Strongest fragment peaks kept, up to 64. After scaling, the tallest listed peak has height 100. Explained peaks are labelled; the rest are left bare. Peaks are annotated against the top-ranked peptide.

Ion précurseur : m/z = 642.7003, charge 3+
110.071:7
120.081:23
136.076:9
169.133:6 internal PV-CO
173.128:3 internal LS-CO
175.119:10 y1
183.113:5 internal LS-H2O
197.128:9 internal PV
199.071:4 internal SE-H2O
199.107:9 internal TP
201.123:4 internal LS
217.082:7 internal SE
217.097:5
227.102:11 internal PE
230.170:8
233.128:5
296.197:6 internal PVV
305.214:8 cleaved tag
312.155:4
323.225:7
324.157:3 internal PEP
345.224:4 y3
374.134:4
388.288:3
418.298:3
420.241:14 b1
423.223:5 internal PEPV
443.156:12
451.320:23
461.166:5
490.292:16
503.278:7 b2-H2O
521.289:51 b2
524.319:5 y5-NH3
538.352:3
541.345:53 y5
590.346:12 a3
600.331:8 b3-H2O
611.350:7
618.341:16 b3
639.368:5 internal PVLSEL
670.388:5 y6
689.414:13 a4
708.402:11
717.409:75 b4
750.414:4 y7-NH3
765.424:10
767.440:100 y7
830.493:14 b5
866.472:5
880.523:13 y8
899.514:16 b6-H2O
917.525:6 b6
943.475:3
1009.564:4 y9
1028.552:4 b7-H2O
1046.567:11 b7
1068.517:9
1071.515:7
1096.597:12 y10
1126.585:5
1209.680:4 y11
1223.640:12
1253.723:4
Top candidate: [TMTpro]-DTPVLSELPEPVVAR (very strong)
Modifications: a TMTpro tag on the N-terminus
Theoretical neutral mass: 1925.0794 Da
Precursor mass error: -0.2 ppm
Share of listed intensity explained: 72%
Bond coverage: 12 of 14
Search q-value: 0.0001
Protein match: Adipocyte enhancer-binding protein 1 (Aebp1, Q640N1)
Residues: 495-509
Precursor neutral mass: 1925.079 Da
Order taken from the database: P11-V12, V13-A14

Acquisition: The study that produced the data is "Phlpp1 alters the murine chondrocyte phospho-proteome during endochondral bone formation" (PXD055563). The sample was obtained from Mus musculus. Sample conditions: material: chondrocytes; extract: total protein (unenriched); fraction: 07. The protein sample was treated with trypsin for digestion. MS used: Orbitrap Fusion Lumos.